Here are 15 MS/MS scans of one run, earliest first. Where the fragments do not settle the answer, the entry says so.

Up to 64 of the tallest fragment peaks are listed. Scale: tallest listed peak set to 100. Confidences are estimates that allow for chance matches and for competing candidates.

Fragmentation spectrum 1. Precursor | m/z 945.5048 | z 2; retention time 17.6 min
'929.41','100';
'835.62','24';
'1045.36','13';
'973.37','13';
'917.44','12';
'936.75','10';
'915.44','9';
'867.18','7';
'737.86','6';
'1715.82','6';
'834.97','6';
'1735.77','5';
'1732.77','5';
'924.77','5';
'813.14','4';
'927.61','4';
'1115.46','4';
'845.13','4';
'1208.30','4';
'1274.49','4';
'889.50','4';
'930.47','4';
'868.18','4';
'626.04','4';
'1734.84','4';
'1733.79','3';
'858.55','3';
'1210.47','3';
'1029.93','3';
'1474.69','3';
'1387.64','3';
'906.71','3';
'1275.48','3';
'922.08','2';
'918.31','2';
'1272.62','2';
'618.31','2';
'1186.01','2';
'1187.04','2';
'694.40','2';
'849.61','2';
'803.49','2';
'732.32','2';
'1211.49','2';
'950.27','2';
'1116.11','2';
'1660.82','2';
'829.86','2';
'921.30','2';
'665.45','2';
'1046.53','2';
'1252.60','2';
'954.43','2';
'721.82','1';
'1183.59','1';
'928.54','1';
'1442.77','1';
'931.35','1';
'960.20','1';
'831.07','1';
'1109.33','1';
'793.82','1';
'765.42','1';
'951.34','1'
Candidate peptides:
#1 [TMT6plex]-GESGK[TMT6plex]P[Oxidation]GANGLSGER	75%
Peak identities: 618.31 [y6+]; 973.37 [y10+]; 1387.64 [y12+]; 1474.69 [y13+]; 737.86 [y13++]; 917.44 [b5+]; 1272.62 [b9+]; 1715.82 [b14+]; 889.50 [a5+]; 936.75 [precursor-H2O++]; 918.31 [b5+ isotope]

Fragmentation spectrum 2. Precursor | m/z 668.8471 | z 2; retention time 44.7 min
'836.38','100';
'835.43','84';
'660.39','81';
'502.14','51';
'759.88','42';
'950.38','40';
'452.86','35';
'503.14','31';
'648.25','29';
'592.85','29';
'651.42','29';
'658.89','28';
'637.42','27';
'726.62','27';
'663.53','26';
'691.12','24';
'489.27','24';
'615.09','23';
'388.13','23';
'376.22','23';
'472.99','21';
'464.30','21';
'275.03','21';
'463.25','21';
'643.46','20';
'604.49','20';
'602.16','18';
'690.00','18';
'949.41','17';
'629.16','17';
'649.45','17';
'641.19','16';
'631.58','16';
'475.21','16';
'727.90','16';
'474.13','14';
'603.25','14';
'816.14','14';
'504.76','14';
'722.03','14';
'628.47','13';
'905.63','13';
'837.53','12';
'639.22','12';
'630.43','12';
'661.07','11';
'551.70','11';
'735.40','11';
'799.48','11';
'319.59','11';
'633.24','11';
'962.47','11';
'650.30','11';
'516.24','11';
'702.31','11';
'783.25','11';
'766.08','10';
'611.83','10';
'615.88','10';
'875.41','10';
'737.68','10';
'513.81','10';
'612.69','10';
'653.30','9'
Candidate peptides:
#1 NC[Carbamidomethyl]LNPQFSK[TMT6plex]	98%
Modified residues: carbamidomethylation on C2 and a TMT 6/10/11-plex tag on K9; Elemental formula: C55[13C]4H94N15[15N]O17S; Mass error: -0.9 ppm; Explained intensity: 19%; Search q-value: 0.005; Protein match: Copine-3 (CPNE3, O75131); Position in protein: 53-61; Residues whose order the peaks leave open: P5-F7
Peak identities: 376.22 [y1+]; 463.25 [y2+]; 835.43 [y5+]; 949.41 [y6+]; 475.21 [y6++]; 611.83 [y8++]; 275.03 [b2+]; 388.13 [b3+]; 502.14 [b4+]

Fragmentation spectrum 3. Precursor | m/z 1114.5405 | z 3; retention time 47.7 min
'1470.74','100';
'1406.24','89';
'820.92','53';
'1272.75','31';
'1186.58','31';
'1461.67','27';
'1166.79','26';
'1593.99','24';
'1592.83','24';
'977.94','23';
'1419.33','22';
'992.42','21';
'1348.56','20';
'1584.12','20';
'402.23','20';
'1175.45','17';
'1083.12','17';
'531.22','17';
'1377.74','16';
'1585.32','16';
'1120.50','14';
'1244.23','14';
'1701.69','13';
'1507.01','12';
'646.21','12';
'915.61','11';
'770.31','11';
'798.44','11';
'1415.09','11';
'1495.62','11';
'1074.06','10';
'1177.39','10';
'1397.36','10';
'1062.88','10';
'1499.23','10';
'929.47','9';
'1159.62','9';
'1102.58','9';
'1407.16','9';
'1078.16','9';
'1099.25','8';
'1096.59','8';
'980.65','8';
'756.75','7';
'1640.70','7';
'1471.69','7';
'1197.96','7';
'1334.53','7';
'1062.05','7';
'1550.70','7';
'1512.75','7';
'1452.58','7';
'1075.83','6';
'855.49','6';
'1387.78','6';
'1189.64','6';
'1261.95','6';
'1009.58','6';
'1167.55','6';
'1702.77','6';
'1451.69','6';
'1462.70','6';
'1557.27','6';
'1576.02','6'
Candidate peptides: no confident match

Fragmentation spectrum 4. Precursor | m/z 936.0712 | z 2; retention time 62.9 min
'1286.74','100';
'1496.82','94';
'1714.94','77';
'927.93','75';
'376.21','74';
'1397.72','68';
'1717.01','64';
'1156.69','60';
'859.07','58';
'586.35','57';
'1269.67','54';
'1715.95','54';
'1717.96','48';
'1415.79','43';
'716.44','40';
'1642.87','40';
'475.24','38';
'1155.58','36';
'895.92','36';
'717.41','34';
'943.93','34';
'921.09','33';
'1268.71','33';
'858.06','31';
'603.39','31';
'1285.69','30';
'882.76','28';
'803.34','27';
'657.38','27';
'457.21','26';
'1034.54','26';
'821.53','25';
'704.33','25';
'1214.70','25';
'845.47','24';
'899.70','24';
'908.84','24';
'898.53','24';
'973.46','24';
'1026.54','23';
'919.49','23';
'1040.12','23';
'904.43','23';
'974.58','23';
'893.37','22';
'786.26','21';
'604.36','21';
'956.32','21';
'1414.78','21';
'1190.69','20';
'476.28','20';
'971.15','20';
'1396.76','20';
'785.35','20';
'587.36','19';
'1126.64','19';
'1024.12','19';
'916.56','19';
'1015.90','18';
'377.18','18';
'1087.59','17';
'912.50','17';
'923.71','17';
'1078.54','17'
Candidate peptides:
#1 K[TMT6plex]VEAQLQELQVK[TMT6plex]	98%
Modified residues: a TMT 6/10/11-plex tag on K1 and a TMT 6/10/11-plex tag on K12; Elemental formula: C78[13C]8H149N19[15N]2O24; Mass error: -0.8 ppm; Explained intensity: 28%; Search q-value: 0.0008; Protein match: Myosin-9 (MYH9, P35579); Position in protein: 1249-1260; Residues whose order the peaks leave open: K1-V2
Peak identities: 376.21 [y1+]; 475.24 [y2+]; 603.39 [y3+]; 716.44 [y4+]; 845.47 [y5+]; 973.46 [y6+]; 1214.70 [y8+]; 1285.69 [y9+]; 1414.78 [y10+]; 457.21 [b2+]; 586.35 [b3+]; 657.38 [b4+]; 785.35 [b5+]; 898.53 [b6+]; 1026.54 [b7+]; 1155.58 [b8+]; 1268.71 [b9+]; 1396.76 [b10+]; 377.18 [y1+ isotope]; 587.36 [b3+ isotope]

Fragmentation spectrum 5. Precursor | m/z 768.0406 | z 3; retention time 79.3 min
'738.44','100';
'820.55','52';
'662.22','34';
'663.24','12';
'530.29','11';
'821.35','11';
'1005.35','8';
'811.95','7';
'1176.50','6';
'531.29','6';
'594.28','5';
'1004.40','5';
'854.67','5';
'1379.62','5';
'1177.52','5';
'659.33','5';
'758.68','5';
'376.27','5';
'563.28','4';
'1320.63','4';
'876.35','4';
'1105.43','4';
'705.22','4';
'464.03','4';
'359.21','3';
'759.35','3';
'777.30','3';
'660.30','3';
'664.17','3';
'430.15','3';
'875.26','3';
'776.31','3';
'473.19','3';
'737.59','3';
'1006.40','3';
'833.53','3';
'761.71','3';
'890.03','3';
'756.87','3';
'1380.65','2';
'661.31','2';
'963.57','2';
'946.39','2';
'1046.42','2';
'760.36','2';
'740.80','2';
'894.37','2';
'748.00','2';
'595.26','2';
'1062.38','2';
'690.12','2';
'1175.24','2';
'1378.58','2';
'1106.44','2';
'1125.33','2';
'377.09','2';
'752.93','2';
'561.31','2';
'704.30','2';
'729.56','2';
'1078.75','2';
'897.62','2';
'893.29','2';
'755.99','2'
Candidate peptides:
#1 [TMT6plex]-MWDPHNDPNAQGDAFK[TMT6plex] as its M+1 isotope	85%
Modified residues: a TMT 6/10/11-plex tag on the N-terminus and a TMT 6/10/11-plex tag on K16; Elemental formula: C96[13C]8H151N25[15N]2O30S; Explained intensity: 38%; Protein match: U1 small nuclear ribonucleoprotein 70 kDa (SNRNP70, P08621); Position in protein: 88-103; Residues whose order the peaks leave open: M1-D3, P4-D7, P8-A10, Q11-D13
Peak identities: 376.27 [y1+]; 594.28 [y3+]; 894.37 [y6+]; 1176.50 [y9+]; 820.55 [y13++]; 662.22 [b3+]; 563.28 [b7++]; 890.03 [b14++]; 963.57 [b15++]; 359.21 [y1-NH3+]; 876.35 [y6-H2O+]; 530.29 [b2-NH3+]; 595.26 [y3+ isotope]; 663.24 [b3+ isotope]; 1177.52 [y9+ isotope]

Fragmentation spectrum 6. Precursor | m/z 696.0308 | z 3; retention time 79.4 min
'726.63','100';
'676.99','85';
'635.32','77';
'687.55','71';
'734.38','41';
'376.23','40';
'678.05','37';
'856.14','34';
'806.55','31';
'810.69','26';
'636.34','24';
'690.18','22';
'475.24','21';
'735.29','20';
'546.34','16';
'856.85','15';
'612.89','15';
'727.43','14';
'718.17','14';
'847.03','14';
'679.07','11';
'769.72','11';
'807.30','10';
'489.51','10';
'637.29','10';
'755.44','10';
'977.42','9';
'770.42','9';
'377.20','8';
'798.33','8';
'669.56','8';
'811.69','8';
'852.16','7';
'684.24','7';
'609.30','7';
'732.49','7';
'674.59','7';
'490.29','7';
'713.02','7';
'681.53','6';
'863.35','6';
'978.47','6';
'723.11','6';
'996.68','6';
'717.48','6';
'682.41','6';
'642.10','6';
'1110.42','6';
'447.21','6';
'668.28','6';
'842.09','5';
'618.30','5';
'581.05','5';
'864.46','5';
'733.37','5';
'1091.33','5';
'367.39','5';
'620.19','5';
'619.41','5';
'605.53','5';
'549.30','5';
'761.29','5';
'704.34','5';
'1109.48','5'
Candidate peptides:
#1 [TMT6plex]-HC[Carbamidomethyl]DPIGSLNEVC[Carbamidomethyl]VK[TMT6plex]	99%
Modified residues: a TMT 6/10/11-plex tag on the N-terminus, carbamidomethylation on C2, carbamidomethylation on C12 and a TMT 6/10/11-plex tag on K14; Elemental formula: C83[13C]8H150N22[15N]2O27S2; Mass error: -2.3 ppm; Explained intensity: 56%; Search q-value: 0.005; Protein match: Laminin subunit alpha-2 (LAMA2, P24043); Position in protein: 415-428; Residues whose order the peaks leave open: H1-D3, I5-L8
Peak identities: 376.23 [y1+]; 475.24 [y2+]; 635.32 [y3+]; 734.38 [y4+]; 863.35 [y5+]; 977.42 [y6+]; 674.59 [y10++]; 723.11 [y11++]; 642.10 [b3+]; 1109.48 [b8+]; 676.99 [b10++]; 726.63 [b11++]; 806.55 [b12++]; 856.14 [b13++]; 847.03 [b13-H2O++]; 489.51 [y6++ or b7-H2O++]; 690.18 [precursor-H2O+++]; 377.20 [y1+ isotope]; 636.34 [y3+ isotope]; 735.29 [y4+ isotope]

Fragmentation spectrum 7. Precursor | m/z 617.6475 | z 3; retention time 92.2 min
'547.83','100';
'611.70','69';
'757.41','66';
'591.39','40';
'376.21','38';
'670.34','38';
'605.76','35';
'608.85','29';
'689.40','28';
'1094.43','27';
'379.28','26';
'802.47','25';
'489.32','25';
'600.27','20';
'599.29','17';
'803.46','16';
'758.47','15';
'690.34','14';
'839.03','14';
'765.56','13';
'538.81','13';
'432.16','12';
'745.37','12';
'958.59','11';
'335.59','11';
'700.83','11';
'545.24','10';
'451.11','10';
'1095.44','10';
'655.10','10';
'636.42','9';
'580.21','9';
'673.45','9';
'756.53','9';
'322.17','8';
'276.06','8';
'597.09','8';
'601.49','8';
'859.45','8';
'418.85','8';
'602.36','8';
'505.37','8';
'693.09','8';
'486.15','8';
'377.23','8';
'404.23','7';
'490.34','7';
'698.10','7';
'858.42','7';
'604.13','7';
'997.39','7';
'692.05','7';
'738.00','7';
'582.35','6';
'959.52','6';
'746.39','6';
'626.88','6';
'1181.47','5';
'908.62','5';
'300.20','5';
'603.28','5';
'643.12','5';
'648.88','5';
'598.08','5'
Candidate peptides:
#1 [TMT6plex]-GQALASPGSC[Carbamidomethyl]LEEFR	99%
Modified residues: a TMT 6/10/11-plex tag on the N-terminus and carbamidomethylation on C10; Elemental formula: C76[13C]4H128N21[15N]O26S; Mass error: +0.6 ppm; Explained intensity: 53%; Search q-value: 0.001; Residues whose order the peaks leave open: G1-A3, G8-L11
Peak identities: 322.17 [y2+]; 451.11 [y3+]; 580.21 [y4+]; 997.39 [y8+]; 1094.43 [y9+]; 547.83 [y9++]; 1181.47 [y10+]; 591.39 [y10++]; 626.88 [y11++]; 486.15 [b3+]; 599.29 [b4+]; 670.34 [b5+]; 757.41 [b6+]; 379.28 [b6++]; 636.42 [b11++]; 700.83 [b12++]; 765.56 [b13++]; 839.03 [b14++]; 538.81 [y9-H2O++]; 756.53 [b13-H2O++]; 611.70 [precursor-H2O+++]; 758.47 [b6+ isotope]; 1095.44 [y9+ isotope]

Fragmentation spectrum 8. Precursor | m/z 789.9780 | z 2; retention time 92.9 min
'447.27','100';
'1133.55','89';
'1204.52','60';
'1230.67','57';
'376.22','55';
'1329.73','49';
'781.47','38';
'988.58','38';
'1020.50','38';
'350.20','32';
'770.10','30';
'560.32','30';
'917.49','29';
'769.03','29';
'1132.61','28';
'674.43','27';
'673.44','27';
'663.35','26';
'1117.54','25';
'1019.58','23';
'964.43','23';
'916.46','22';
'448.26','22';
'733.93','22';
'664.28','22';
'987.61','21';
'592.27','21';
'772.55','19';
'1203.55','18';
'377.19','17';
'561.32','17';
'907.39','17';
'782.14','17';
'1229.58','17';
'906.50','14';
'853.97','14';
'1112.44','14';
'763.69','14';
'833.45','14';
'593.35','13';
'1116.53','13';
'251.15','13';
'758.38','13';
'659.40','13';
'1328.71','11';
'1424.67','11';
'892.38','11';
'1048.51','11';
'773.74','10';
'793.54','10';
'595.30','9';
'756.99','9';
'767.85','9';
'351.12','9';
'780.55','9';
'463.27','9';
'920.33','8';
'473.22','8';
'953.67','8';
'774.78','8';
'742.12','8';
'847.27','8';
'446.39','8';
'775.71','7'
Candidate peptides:
#1 IHVLEAQDLIAK[TMT6plex]	99%
Modified residues: a TMT 6/10/11-plex tag on K12; Elemental formula: C69[13C]4H124N17[15N]O20; Mass error: +4.5 ppm; Explained intensity: 38%; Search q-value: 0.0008; Protein match: Extended synaptotagmin-1 (ESYT1, Q9BSJ8); Position in protein: 651-662; Residues whose order the peaks leave open: I1-H2, Q7-D8
Peak identities: 376.22 [y1+]; 447.27 [y2+]; 560.32 [y3+]; 673.44 [y4+]; 916.46 [y6+]; 987.61 [y7+]; 1116.53 [y8+]; 1229.58 [y9+]; 1328.71 [y10+]; 251.15 [b2+]; 350.20 [b3+]; 463.27 [b4+]; 592.27 [b5+]; 663.35 [b6+]; 906.50 [b8+]; 1019.58 [b9+]; 1132.61 [b10+]; 1203.55 [b11+]; 446.39 [b4-NH3+]; 351.12 [b3+ isotope]; 377.19 [y1+ isotope]; 448.26 [y2+ isotope]

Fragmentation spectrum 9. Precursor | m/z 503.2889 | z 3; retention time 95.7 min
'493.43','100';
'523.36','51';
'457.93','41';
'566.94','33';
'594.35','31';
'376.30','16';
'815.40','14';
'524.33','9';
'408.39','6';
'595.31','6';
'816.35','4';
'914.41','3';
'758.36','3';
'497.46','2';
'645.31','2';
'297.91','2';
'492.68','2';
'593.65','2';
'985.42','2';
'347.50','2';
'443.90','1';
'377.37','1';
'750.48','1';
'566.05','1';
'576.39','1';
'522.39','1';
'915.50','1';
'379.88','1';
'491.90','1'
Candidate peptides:
#1 [TMT6plex]-N[Deamidated]GQDLGVAFK[TMT6plex]	85%
#2 [TMT6plex]-NGQ[Deamidated]DLGVAFK[TMT6plex]	10%
Modified residues: a TMT 6/10/11-plex tag on the N-terminus, deamidation on N1 and a TMT 6/10/11-plex tag on K10; Elemental formula: C62[13C]8H112N14[15N]2O20; Mass error: +0.1 ppm; Explained intensity: 96%; Protein match: Heterogeneous nuclear ribonucleoprotein U (HNRNPU, Q00839); Position in protein: 424-433; Residues whose order the peaks leave open: N1-D4
Peak identities, taking the likeliest candidate: 376.30 [y1+]; 523.36 [y2+]; 594.35 [y3+]; 297.91 [y3++]; 750.48 [y5+]; 645.31 [b4+]; 758.36 [b5+]; 815.40 [b6+]; 408.39 [b6++]; 914.41 [b7+]; 457.93 [b7++]; 493.43 [b8++]; 566.94 [b9++]; 497.46 [precursor-H2O+++]; 377.37 [y1+ isotope]; 524.33 [y2+ isotope]; 595.31 [y3+ isotope]; 816.35 [b6+ isotope]; 915.50 [b7+ isotope]

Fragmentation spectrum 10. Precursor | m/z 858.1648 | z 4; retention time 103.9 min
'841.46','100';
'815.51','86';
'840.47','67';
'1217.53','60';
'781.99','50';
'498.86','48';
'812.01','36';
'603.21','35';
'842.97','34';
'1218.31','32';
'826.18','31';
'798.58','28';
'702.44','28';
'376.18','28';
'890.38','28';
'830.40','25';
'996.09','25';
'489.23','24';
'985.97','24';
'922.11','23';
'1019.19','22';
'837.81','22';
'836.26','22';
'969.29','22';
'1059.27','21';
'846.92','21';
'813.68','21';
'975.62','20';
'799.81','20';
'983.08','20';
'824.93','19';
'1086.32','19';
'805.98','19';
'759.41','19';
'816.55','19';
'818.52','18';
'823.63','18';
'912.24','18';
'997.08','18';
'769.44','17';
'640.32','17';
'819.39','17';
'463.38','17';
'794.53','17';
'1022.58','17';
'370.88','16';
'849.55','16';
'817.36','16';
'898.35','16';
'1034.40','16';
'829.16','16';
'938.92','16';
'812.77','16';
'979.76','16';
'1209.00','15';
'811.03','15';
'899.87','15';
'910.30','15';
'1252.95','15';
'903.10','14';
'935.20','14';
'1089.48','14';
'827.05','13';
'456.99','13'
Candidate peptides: no confident match

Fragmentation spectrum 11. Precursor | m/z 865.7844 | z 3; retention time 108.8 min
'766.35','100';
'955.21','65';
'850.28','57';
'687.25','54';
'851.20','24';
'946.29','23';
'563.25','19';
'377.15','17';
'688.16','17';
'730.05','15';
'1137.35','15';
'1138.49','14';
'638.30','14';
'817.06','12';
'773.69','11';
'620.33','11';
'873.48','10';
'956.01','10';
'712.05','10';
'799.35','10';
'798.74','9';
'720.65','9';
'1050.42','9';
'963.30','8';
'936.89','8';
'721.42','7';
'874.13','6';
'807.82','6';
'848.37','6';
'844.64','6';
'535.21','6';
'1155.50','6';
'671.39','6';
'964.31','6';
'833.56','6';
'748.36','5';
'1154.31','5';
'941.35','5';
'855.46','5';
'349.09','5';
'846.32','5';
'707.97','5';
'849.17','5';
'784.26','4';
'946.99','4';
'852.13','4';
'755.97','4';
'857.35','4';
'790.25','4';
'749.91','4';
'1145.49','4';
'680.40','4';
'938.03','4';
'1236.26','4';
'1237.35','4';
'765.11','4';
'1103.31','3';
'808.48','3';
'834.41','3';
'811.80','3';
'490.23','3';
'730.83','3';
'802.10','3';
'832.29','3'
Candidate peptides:
#1 LK[TMT6plex]PDTPYTITVSSLYPDGEGGR	90%
Modified residues: a TMT 6/10/11-plex tag on K2; Elemental formula: C113[13C]4H184N27[15N]O38; Mass error: -4.5 ppm; Explained intensity: 56%; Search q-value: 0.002; Protein match: Collagen alpha-1(XII) chain (COL12A1, Q99715); Position in protein: 1813-1834; Residues whose order the peaks leave open: L1-T10, P16-R22
Peak identities: 687.25 [y7+]; 850.28 [y8+]; 963.30 [y9+]; 1050.42 [y10+]; 1137.35 [y11+]; 680.40 [b10++]; 730.05 [b11++]; 773.69 [b12++]; 817.06 [b13++]; 873.48 [b14++]; 955.21 [b15++]; 832.29 [y8-H2O+]; 766.35 [b5-H2O+]; 688.16 [y7+ isotope]; 851.20 [y8+ isotope]; 964.31 [y9+ isotope]

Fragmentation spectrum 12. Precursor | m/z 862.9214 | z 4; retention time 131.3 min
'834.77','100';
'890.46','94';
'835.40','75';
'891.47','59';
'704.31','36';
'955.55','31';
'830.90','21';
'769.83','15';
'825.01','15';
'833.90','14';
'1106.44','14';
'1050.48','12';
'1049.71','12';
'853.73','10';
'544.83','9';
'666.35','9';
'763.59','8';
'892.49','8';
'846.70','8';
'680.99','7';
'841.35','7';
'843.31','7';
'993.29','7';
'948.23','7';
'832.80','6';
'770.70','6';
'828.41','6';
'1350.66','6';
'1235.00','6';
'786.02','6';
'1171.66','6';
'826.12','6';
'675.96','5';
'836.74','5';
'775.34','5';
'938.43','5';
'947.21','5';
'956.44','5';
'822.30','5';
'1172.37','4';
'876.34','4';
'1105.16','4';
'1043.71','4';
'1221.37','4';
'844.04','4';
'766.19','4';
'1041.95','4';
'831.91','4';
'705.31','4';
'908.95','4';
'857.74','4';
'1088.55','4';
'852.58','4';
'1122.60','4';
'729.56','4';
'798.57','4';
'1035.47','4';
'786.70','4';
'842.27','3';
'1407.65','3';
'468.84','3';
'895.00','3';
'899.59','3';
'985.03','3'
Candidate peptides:
#1 [TMT6plex]-AAM[Oxidation]FPETLDEGMQIPSTQFDAAHPTNVQR as its M+1 isotope	85%
Modified residues: a TMT 6/10/11-plex tag on the N-terminus and oxidation on M3; Elemental formula: C146[13C]4H232N39[15N]O49S2; Explained intensity: 46%; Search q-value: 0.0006; Protein match: Catenin beta-1 (CTNNB1, P35222); Position in protein: 96-124; Residues whose order the peaks leave open: A1-F4, E6-L8, D9-E10, P15-R29
Peak identities: 834.77 [y15++]; 955.55 [y17++]; 1049.71 [y19++]; 1171.66 [y21++]; 666.35 [b4+]; 763.59 [b5+]; 1106.44 [b8+]; 1350.66 [b10+]; 1407.65 [b11+]; 704.31 [b11++]; 769.83 [b12++]; 833.90 [b13++]; 890.46 [b14++]

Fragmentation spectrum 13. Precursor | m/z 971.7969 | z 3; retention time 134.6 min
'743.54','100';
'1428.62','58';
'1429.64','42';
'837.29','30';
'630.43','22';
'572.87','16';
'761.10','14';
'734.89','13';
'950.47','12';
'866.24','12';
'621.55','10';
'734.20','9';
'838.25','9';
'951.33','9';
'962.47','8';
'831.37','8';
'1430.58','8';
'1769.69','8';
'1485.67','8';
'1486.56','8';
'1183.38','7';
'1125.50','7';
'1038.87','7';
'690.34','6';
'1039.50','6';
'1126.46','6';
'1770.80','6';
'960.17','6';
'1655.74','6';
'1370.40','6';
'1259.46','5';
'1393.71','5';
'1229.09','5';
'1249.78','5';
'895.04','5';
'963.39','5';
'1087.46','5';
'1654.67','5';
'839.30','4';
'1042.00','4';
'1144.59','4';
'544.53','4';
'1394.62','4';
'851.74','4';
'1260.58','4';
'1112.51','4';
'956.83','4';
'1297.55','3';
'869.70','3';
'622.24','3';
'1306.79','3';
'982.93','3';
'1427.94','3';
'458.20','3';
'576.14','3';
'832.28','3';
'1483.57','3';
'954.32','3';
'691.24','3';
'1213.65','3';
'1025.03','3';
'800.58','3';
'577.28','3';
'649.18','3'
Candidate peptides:
#1 [TMT6plex]-VEYPIMYSTDPEN[Deamidated]GHIFNC[Carbamidomethyl]IQR	99%
Modified residues: a TMT 6/10/11-plex tag on the N-terminus, deamidation on N13 and carbamidomethylation on C19; Elemental formula: C126[13C]4H194N31[15N]O40S2; Mass error: +0.4 ppm; Explained intensity: 71%; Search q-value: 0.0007; Protein match: Glutathione S-transferase 3, mitochondrial (MGST3, O14880); Position in protein: 38-59; Residues whose order the peaks leave open: V1-E2, Y3-I5, S8-D10, P11-E12, C19-R22
Peak identities: 576.14 [y4+]; 837.29 [y6+]; 950.47 [y7+]; 1087.46 [y8+]; 1144.59 [y9+]; 572.87 [y9++]; 1259.46 [y10+]; 630.43 [y10++]; 1485.67 [y12+]; 743.54 [y12++]; 895.04 [y15++]; 1042.00 [y17++]; 458.20 [b2+]; 831.37 [b5+]; 962.47 [b6+]; 1125.50 [b7+]; 1428.62 [b10+]; 1654.67 [b12+]; 1769.69 [b13+]; 1038.87 [b16++]; 1112.51 [b17++]; 734.20 [y12-H2O++]; 832.28 [b5+ isotope]; 838.25 [y6+ isotope]; 951.33 [y7+ isotope]; 963.39 [b6+ isotope]; 1260.58 [y10+ isotope]; 1429.64 [b10+ isotope]; 1486.56 [y12+ isotope]; 1655.74 [b12+ isotope]; 1770.80 [b13+ isotope]

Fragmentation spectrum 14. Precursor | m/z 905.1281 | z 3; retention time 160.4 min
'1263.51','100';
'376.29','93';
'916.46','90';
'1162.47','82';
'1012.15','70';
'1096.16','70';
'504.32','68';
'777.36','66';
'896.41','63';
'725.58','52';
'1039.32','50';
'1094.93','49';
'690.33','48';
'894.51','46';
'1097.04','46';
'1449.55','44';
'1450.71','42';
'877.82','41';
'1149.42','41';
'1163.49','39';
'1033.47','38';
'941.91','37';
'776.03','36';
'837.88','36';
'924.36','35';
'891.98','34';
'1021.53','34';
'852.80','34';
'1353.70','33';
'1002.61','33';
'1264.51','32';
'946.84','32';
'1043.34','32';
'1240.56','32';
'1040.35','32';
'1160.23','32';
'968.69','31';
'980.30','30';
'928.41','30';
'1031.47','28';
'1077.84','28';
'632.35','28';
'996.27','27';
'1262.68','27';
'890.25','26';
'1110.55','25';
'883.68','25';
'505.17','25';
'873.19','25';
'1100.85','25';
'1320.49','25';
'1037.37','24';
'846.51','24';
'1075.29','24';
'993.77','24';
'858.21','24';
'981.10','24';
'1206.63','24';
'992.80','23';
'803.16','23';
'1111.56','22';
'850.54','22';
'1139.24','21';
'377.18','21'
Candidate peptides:
#1 [TMT6plex]-TQEGSAIDMTPIEADFSWQK[TMT6plex] as its M+1 isotope	99%
Modified residues: a TMT 6/10/11-plex tag on the N-terminus and a TMT 6/10/11-plex tag on K20; Elemental formula: C114[13C]8H188N26[15N]2O39S; Explained intensity: 52%; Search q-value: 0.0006; Protein match: DENN domain-containing protein 4C (DENND4C, Q5VZ89); Position in protein: 534-553; Residues whose order the peaks leave open: T1-A6, P11-E13
Peak identities: 376.29 [y1+]; 504.32 [y2+]; 690.33 [y3+]; 777.36 [y4+]; 924.36 [y5+]; 1039.32 [y6+]; 1110.55 [y7+]; 1449.55 [y10+]; 725.58 [y10++]; 776.03 [y11++]; 803.16 [b6+]; 916.46 [b7+]; 1031.47 [b8+]; 1162.47 [b9+]; 1263.51 [b10+]; 632.35 [b10++]; 837.88 [b14++]; 968.69 [b16++]; 1012.15 [b17++]; 1096.16 [b18-H2O++]; 377.18 [y1+ isotope]; 505.17 [y2+ isotope]; 1040.35 [y6+ isotope]; 1163.49 [b9+ isotope]; 1264.51 [b10+ isotope]; 1450.71 [y10+ isotope]

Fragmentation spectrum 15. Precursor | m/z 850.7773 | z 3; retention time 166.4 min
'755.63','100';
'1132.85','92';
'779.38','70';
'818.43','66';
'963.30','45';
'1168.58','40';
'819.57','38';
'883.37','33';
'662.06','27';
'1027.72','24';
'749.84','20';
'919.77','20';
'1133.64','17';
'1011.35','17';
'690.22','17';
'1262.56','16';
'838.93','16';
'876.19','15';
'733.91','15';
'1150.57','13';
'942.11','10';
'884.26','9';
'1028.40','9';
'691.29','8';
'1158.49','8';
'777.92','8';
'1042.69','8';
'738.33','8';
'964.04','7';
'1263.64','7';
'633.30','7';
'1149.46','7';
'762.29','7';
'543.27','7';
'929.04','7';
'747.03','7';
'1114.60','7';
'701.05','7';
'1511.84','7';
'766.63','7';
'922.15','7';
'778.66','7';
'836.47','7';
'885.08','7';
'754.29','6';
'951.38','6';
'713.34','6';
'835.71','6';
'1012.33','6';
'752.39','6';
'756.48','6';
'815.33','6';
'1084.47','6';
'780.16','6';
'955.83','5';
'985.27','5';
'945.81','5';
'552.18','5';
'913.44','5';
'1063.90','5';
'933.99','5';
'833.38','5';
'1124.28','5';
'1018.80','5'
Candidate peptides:
#1 SQAPLESSLDSLGDVFLDSGRK[TMT6plex]	99%
Modified residues: a TMT 6/10/11-plex tag on K22; Elemental formula: C107[13C]4H181N28[15N]O39; Mass error: -3.0 ppm; Explained intensity: 50%; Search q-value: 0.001; Protein match: Nuclear mitotic apparatus protein 1 (NUMA1, Q14980); Position in protein: 1782-1803; Residues whose order the peaks leave open: S1-Q2, P4-L5, S11-L12, G13-D14, V15-K22
Peak identities: 1150.57 [y8+]; 662.06 [y10++]; 876.19 [y14++]; 919.77 [y15++]; 963.30 [y16++]; 1027.72 [y17++]; 1132.85 [y19++]; 755.63 [y19+++]; 1168.58 [y20++]; 779.38 [y20+++]; 713.34 [b7+]; 913.44 [b9+]; 1028.40 [b10+]; 701.05 [b14++]; 1011.35 [b10-NH3+]; 1012.33 [b10-NH3+ isotope]

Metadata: The sample derives from Homo sapiens. Proteins were subjected to digestion with trypsin. The spectra come from Orbitrap Fusion, and fragmentation was by CID. Fragment m/z values are accurate only to about 0.5.